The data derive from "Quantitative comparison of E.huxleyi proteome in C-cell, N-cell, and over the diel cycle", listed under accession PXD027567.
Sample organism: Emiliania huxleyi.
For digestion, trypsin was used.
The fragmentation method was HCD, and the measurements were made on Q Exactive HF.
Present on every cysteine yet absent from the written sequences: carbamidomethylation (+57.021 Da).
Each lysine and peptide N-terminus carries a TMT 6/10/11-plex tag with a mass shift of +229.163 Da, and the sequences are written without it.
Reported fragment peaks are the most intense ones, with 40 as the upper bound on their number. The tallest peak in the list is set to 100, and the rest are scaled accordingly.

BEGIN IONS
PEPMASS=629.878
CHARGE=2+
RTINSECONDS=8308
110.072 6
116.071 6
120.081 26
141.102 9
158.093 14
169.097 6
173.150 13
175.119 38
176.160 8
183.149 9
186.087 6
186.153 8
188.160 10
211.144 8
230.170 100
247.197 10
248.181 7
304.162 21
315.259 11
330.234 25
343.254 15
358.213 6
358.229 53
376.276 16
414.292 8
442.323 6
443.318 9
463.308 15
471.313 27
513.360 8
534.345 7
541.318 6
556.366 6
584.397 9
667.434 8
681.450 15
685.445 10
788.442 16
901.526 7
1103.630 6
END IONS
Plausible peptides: {"QLPLFANAR": "99%"}
Modifications: only the fixed ones
Matched intensity: 56%
Cleavages seen: 4 of 8
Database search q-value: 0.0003
From protein: CbbX (cbbx, Q4G379)
Location: 235-243
Organism: Emiliania huxleyi
Order taken from the database: P3-L4, F5-A8
Fragment ions:
175.119,y1
788.442,y7
901.526,y8
358.229,b1
471.313,b2
681.450,b4
158.093,y1-NH3
330.234,a1
443.318,a2
358.213,internal PLF
120.081,imm(F)
230.170,cleaved tag